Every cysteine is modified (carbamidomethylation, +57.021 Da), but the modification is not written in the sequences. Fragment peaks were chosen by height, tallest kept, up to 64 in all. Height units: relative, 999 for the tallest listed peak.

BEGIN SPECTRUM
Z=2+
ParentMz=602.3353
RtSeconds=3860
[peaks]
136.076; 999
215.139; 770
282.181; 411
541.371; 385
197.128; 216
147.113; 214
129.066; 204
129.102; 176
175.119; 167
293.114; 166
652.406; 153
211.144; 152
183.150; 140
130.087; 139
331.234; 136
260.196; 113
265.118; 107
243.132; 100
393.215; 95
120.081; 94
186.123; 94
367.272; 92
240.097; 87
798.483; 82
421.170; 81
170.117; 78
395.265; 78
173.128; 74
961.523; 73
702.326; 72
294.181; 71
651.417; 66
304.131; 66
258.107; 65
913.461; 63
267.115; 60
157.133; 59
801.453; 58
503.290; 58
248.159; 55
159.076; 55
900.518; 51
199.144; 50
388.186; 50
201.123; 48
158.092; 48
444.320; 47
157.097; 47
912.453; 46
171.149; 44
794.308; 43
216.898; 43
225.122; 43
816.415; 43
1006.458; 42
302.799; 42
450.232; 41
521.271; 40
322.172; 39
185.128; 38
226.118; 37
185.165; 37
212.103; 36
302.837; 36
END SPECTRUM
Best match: EIYEQPLAIK
Assignment confidence: confident
Close rivals: -
Theoretical neutral mass: 1202.6547 Da | Mass error: +1.1 ppm | Intensity explained: 66% | Protein: Glutamine--fructose-6-phosphate aminotransferase [isomerizing] (glmS, B4F0F0) | Protein positions: 256-265 | Protein's organism: Proteus mirabilis | Measured neutral mass: 1202.656 Da | Order not shown by the fragments: E1-I2, E4-Q5
Peak annotations:
* 129.10 = y1-H2O
* 130.09 = y1-NH3
* 136.08 = Imm-Y
* 147.11 = y1
* 157.13 = internal LA-CO
* 183.15 = internal PL-CO
* 185.13 = internal LA
* 211.14 = internal PL
* 215.14 = a2
* 225.12 = b2-H2O
* 226.12 = internal QP
* 240.10 = internal EQ-H2O
* 243.13 = b2
* 258.11 = internal EQ
* 260.20 = y2
* 265.12 = internal YE-CO
* 282.18 = internal PLA
* 293.11 = internal YE
* 331.23 = y3
* 388.19 = b3-H2O
* 395.27 = internal PLAI
* 421.17 = internal YEQ
* 444.32 = y4
* 541.37 = y5
* 652.41 = y6-NH3
* 798.48 = y7
* 961.52 = y8

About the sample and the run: Species listed for the study: Candida albicans and Proteus mirabilis HI4320. Sample details: strain: HI4320; medium: KBM cell culture medium; treatment: none (unconditioned medium); time: 5 h. The peptides result from digestion with trypsin. Instrument: Q Exactive HF.